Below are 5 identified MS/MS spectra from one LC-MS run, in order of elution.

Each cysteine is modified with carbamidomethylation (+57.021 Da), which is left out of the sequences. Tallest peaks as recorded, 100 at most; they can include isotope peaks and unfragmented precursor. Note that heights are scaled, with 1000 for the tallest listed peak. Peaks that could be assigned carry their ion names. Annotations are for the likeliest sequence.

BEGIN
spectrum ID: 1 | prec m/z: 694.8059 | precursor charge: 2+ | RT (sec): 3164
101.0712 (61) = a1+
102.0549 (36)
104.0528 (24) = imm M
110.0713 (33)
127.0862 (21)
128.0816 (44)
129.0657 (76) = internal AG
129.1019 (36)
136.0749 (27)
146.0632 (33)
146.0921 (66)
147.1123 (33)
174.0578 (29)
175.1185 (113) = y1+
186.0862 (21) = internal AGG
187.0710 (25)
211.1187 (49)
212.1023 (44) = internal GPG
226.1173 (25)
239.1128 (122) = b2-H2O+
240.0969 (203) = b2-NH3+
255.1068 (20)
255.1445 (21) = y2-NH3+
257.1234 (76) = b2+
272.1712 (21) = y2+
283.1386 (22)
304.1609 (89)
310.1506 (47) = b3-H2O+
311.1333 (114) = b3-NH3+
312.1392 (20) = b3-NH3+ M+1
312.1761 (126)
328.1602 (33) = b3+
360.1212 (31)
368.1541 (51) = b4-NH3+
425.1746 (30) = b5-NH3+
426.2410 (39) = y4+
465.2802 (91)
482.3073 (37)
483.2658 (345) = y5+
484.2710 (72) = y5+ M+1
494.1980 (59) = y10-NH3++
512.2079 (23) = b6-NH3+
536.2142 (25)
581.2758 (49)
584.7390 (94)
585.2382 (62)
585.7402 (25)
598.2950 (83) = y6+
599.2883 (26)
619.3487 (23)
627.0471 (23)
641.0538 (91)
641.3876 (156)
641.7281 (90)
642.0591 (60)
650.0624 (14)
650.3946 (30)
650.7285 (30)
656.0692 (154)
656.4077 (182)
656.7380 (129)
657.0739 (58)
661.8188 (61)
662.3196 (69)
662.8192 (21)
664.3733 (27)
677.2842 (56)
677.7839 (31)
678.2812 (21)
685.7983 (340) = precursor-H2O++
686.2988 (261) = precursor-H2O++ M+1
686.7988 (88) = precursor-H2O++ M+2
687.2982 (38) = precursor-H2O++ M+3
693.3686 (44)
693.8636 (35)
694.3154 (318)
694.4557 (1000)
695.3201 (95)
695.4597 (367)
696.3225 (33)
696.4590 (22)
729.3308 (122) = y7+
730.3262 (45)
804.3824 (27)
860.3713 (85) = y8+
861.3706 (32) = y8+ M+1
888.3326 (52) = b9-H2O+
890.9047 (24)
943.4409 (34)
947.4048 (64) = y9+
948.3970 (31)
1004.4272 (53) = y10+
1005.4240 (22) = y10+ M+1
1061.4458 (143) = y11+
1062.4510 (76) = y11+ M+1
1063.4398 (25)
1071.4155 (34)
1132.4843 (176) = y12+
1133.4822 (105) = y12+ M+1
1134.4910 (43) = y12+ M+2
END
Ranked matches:
  QQAGGSMMDGPGPR (99%)
Calculated monoisotopic mass: 1387.5973 Da
Mass error: -0.0 ppm
Matched intensity: 42%
Precursor neutral mass: 1387.597 Da

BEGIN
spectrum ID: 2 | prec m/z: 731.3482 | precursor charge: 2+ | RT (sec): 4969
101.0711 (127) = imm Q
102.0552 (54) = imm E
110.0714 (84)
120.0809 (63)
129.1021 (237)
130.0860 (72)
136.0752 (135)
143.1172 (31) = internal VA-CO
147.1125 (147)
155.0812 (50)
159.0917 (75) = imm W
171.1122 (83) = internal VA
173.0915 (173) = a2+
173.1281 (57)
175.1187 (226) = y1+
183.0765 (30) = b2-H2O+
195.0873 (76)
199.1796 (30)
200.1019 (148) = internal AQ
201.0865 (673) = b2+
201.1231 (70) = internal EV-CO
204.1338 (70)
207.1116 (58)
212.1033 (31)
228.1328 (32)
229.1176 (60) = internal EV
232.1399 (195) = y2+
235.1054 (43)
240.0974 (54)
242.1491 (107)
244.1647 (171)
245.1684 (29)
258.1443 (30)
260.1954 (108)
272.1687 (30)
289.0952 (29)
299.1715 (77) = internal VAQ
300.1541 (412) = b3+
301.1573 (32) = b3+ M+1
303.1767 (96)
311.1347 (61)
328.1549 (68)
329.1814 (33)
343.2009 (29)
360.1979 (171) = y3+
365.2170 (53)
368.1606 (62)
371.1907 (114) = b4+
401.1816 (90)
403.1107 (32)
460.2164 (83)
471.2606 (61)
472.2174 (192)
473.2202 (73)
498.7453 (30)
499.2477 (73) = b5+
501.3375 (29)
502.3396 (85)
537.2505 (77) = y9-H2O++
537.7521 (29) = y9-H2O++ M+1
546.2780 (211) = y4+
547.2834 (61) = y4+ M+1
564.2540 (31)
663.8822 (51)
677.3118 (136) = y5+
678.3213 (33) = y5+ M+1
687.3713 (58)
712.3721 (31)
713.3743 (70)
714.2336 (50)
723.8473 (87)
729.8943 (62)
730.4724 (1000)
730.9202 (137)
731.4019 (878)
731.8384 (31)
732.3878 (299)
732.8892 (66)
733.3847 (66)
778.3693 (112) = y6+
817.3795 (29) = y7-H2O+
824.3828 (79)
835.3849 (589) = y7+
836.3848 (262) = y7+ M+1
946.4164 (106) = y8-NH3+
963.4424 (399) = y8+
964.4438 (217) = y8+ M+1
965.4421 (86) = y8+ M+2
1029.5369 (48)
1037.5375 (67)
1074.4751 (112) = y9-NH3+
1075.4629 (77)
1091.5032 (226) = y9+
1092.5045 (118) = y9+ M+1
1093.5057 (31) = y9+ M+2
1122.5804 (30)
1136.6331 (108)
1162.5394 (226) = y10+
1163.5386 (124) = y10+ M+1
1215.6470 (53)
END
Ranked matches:
  AEVAQQGTMWQGR (99%)
Calculated monoisotopic mass: 1460.6830 Da
Mass error: -0.8 ppm
Matched intensity: 49%
Precursor neutral mass: 1460.682 Da

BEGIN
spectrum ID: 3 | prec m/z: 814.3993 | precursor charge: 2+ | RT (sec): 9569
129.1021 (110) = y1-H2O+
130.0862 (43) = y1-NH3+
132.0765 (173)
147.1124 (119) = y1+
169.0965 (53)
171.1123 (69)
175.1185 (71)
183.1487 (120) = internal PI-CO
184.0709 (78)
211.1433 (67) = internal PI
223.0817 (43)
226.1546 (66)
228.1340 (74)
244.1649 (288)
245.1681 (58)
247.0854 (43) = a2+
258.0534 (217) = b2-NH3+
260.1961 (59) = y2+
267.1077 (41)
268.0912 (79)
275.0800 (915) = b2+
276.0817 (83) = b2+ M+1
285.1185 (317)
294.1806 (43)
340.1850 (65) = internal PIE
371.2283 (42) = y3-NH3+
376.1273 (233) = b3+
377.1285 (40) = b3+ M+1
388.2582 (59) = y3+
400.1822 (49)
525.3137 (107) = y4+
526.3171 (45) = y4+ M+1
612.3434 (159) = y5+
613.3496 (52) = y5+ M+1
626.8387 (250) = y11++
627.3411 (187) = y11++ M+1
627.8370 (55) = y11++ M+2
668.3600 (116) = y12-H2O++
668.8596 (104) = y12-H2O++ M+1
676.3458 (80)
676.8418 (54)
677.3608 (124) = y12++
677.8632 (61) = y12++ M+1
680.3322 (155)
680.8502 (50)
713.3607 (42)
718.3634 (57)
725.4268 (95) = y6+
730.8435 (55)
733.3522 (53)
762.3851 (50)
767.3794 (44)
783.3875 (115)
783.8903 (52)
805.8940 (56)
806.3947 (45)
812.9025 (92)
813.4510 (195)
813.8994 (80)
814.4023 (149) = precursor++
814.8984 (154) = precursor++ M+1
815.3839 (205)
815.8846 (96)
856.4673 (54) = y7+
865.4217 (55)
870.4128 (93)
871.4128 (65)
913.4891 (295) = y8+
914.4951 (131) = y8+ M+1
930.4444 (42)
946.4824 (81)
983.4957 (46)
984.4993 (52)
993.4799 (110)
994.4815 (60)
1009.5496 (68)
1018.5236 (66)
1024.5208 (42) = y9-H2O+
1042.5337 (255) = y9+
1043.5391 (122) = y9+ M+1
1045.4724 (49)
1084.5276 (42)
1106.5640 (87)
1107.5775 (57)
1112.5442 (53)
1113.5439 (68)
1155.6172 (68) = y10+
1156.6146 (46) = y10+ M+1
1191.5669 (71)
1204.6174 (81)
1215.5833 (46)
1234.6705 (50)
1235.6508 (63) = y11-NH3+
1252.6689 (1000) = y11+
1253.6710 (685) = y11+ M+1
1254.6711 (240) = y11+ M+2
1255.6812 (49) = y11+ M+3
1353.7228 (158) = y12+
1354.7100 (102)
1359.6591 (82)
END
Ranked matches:
  NCTPIEGMLSHQLK (99%)
Calculated monoisotopic mass: 1626.7858 Da
Mass error: -1.1 ppm
Matched intensity: 61%
Precursor neutral mass: 1626.784 Da

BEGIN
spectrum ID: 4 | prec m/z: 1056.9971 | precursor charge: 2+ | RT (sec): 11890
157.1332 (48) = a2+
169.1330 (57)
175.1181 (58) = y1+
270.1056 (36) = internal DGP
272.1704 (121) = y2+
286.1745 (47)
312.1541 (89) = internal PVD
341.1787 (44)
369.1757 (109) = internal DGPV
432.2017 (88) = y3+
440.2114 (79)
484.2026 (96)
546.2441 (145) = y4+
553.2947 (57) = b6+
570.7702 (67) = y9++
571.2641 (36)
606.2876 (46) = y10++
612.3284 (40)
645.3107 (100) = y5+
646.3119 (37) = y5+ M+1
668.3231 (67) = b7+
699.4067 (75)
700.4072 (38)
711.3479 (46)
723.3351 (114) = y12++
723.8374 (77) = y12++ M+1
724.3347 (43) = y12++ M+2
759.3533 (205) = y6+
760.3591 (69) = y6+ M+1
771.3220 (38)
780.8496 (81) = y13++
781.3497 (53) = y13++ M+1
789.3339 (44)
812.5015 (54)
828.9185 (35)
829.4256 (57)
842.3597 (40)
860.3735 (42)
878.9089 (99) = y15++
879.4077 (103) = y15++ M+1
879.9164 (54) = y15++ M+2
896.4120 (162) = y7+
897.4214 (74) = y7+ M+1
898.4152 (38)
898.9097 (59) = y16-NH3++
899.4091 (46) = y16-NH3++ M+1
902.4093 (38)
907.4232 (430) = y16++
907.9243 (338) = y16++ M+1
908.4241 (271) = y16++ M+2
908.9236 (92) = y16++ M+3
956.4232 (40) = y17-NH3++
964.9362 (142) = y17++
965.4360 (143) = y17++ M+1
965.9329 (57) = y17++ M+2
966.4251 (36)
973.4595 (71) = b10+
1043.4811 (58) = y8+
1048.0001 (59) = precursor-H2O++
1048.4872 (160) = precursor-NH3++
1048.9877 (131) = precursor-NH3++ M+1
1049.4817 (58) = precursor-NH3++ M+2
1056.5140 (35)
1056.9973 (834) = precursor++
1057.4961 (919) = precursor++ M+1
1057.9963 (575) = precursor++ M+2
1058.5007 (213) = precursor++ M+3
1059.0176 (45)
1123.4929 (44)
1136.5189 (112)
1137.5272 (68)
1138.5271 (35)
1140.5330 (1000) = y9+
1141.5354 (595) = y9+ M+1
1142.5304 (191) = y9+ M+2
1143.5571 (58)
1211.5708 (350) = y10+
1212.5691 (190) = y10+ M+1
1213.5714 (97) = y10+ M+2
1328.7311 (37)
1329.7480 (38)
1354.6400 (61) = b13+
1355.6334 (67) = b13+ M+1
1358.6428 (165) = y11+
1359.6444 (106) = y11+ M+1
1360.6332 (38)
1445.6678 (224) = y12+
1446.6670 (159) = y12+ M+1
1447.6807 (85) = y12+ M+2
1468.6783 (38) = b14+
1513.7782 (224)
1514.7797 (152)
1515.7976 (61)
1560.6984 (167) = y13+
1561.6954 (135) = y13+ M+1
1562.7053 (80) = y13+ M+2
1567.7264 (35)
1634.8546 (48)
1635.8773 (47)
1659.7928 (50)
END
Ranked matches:
  AIDGPVDSFAPFHNVNCPR (99%)
Calculated monoisotopic mass: 2111.9847 Da
Mass error: -2.4 ppm
Matched intensity: 83%
Precursor neutral mass: 2111.980 Da

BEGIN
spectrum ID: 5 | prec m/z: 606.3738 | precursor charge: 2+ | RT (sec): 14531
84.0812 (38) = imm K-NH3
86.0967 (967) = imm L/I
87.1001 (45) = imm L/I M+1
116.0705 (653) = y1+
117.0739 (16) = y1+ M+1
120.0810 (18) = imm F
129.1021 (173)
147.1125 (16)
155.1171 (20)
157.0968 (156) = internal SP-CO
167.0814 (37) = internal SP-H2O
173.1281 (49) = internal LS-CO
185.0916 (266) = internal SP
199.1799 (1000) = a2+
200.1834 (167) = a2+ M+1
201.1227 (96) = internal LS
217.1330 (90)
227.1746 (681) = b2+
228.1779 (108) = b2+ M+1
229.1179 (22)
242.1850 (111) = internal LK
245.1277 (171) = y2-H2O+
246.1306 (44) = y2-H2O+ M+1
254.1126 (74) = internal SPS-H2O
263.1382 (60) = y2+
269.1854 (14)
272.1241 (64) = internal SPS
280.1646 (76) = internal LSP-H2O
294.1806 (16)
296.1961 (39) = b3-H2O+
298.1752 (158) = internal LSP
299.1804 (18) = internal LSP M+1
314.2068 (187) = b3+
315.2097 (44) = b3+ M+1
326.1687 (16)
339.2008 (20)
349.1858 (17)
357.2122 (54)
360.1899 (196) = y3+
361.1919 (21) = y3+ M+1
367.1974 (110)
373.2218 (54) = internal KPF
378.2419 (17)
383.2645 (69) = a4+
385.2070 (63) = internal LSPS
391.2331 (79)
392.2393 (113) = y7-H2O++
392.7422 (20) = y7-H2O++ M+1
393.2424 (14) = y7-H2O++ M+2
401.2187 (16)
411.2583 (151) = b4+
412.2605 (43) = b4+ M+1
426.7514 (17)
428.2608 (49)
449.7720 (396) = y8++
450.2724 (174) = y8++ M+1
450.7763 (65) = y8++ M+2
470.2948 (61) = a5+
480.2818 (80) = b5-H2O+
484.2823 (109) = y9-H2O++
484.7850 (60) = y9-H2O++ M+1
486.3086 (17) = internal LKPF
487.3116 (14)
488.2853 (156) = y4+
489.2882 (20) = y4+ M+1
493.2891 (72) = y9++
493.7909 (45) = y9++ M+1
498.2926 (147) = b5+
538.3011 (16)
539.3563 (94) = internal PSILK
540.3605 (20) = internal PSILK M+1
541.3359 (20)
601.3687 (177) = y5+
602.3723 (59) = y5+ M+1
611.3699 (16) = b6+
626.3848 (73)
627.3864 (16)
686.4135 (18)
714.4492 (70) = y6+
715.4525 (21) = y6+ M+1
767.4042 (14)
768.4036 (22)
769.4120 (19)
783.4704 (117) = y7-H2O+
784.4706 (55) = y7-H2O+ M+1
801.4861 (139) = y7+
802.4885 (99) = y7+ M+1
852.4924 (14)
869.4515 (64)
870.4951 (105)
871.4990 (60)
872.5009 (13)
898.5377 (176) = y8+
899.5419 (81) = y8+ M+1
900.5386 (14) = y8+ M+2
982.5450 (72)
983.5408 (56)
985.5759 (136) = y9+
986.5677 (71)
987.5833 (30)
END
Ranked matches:
  LLSPSILKPFP (99%)
Calculated monoisotopic mass: 1210.7325 Da
Mass error: +0.4 ppm
Matched intensity: 86%
Precursor neutral mass: 1210.733 Da

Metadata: Sampled organism(s): Homo sapiens. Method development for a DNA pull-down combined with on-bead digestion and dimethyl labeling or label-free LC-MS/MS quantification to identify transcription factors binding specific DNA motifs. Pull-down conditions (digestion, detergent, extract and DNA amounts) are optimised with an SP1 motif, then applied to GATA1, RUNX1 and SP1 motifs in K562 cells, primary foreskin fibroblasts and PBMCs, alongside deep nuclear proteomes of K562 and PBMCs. Recorded for this sample: strain: K562; treatment: none (nuclear proteome); extract: nuclear extract, FASP digest; method: label-free, SAX fractionation; fraction: SAX pH 11. Fragmented using HCD.